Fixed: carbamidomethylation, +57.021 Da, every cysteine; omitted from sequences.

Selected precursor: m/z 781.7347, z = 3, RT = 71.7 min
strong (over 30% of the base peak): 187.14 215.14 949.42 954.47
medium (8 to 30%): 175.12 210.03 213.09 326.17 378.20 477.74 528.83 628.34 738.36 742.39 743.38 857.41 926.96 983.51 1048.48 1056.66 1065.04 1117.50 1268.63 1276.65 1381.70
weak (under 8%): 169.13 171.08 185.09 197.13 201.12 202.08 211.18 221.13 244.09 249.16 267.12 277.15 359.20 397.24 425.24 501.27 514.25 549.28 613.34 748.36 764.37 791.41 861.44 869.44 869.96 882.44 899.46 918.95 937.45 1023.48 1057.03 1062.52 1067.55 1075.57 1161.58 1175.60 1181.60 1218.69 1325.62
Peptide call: TLYLDNNKISNIPDEYFKR (high, 99%)
Modifications: none; Molecular formula: C106H163N27O33; Precursor mass error: -3.6 ppm; Share of listed intensity explained: 62%; Protein: Lumican (LUM, P51884); Residues: 209-227; Species: Homo sapiens; Order not fixed by the main ion series: T1-L2, N6-K8, Y16-K18
Peak assignments:
mz,ion
175.12,y1
613.34,y4
742.39,y5
857.41,y6
954.47,y7
477.74,y7^2+
1067.55,y8
1181.60,y9
1268.63,y10
1381.70,y11
869.44,y14^2+
926.96,y15^2+
983.51,y16^2+
1065.04,y17^2+
215.14,b2
378.20,b3
1075.57,b9
1276.65,b11
937.45,y7-17
197.13,b2-18
187.14,a2
185.09,int. PD-28
201.12,int. IS
202.08,int. SN
213.09,int. PD
249.16,int. LY-28
277.15,int. LY
326.17,int. IPD

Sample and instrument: The sample was obtained from Homo sapiens. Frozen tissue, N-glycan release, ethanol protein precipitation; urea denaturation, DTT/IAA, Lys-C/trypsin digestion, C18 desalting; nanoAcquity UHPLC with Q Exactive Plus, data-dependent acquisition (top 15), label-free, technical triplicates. Fragmentation was carried out by HCD.